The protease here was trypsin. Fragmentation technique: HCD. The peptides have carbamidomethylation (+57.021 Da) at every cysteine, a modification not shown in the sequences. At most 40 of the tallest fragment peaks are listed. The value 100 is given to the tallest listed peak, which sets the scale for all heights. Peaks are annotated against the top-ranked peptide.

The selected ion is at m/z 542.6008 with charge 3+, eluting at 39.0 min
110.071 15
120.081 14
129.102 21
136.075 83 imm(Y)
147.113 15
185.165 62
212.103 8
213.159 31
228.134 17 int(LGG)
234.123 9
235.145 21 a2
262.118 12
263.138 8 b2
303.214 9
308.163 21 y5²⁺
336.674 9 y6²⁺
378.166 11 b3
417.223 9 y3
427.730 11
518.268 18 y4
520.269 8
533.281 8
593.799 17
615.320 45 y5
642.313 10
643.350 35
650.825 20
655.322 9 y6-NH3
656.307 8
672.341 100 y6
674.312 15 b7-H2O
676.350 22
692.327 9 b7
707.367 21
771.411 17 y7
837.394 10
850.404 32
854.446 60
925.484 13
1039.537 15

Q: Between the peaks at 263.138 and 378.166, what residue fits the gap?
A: The interval measures 115.028 and matches aspartate (D), residue mass 115.027.

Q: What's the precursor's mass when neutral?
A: 1624.781 Da, the result of (m/z minus 1.00728) times 3.

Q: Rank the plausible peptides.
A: YVDLGGSYVGPTQNR (prob. 99%)

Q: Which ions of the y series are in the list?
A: y3, y4, y5, y6 and y7.

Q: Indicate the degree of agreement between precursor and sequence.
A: The m/z should be 542.6021 in theory, so the error is -2.4 ppm.